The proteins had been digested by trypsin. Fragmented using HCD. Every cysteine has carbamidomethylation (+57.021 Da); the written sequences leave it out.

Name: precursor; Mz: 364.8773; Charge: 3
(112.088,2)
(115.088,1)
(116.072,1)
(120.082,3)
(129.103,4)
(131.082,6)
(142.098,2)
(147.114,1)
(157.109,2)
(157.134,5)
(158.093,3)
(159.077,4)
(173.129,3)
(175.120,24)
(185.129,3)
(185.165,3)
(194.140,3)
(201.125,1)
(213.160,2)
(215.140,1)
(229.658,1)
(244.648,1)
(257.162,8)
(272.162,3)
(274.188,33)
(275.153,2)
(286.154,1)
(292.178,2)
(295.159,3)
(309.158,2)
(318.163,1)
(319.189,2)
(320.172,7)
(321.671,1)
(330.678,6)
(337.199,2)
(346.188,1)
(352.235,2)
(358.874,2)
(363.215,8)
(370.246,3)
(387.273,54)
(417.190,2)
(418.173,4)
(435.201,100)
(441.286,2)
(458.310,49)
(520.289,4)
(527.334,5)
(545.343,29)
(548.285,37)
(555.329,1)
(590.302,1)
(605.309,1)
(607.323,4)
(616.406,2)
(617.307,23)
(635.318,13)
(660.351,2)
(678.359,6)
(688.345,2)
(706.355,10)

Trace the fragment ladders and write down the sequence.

The precursor ion at m/z 364.8773 carries charge 3+, so its neutral mass is 1091.610 Da.

In the y series, reading runs from the C-terminus and begins at water plus a proton (19.018):
y1 175.120: +156.102 = R
y2 274.188: +99.068 = V
y3 387.273: +113.085 = L/I
y4 458.310: +71.037 = A
y5 545.343: +87.033 = S
What is left from the last y ion to MH+: 547.27 = a stretch that the mass alone does not identify

b ladder (N-terminus first), start = proton (1.007):
b2 320.172: +319.165 = possibly R + Y (order not shown)
b3 435.201: +115.029 = D
b4 548.285: +113.084 = L/I
b5 635.318: +87.033 = S
b6 706.355: +71.037 = A
Final b -> MH+ less water: 368.25 = a stretch that the mass alone does not identify

Putting the steps together: (319.165 Da)DLSALVR. This is not a full sequence. Read L as L or I.

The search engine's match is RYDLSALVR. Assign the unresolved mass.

319.165 Da is RY, whose residues add up to 319.164.
Whole peptide: calculated 1091.609 Da, measured 1091.610.

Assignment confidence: very strong, 99%
What each peak is: 175.12 y1+, 274.19 y2+, 387.27 y3+, 194.14 y3++, 458.31 y4+, 229.66 y4++, 545.34 y5+, 320.17 b2+, 435.20 b3+, 548.29 b4+, 635.32 b5+, 318.16 b5++, 706.36 b6+, 157.11 y1-H2O+, 158.09 y1-NH3+, 257.16 y2-NH3+, 370.25 y3-NH3+, 441.29 y4-NH3+, 527.33 y5-H2O+, 417.19 b3-H2O+, 418.17 b3-NH3+, 617.31 b5-H2O+, 309.16 b5-H2O++, 688.35 b6-H2O+, 292.18 a2+, 520.29 a4+, 607.32 a5+, 678.36 a6+, 358.87 prec-H2O+++, 131.08 int(SA-CO), 157.13 int(AL-CO), 159.08 int(SA), 173.13 int(LS-CO), 185.13 int(AL), 185.17 int(LV-CO), 201.13 int(LS), 213.16 int(LV), 272.16 int(LSA), 112.09 immonium R-NH3